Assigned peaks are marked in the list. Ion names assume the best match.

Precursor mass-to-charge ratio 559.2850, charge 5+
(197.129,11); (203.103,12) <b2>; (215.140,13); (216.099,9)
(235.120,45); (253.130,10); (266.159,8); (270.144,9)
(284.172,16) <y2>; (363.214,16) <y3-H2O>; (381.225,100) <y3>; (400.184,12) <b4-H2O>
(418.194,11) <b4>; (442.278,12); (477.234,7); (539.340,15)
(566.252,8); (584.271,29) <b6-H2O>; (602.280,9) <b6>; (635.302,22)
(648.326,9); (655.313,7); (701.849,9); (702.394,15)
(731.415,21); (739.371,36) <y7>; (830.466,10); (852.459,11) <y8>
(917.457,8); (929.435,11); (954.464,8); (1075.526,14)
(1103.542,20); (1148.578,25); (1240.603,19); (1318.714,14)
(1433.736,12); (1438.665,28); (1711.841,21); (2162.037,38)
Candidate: TTTNPSVSVEQASRPTFHISVGDPHK
Confidence: 0.90
PTMs: none
Formula: C120H190N36O41
Monoisotopic mass: 2791.3889 Da
Matched intensity: 36%
Bonds covered: 7 of 25
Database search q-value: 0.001

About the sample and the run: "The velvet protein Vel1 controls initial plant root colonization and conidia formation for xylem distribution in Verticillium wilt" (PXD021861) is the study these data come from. Origin (species): Verticillium dahliae JR2. Sample details: strain: JR2; material: mycelium; medium: potato dextrose medium; time: 72 h growth; extract: GFP-Trap affinity pull-down. enzyme=trypsin. For these measurements the instrument was Q Exactive HF. Fragment m/z values are singly charged equivalents where a charge could be assigned, and as recorded otherwise.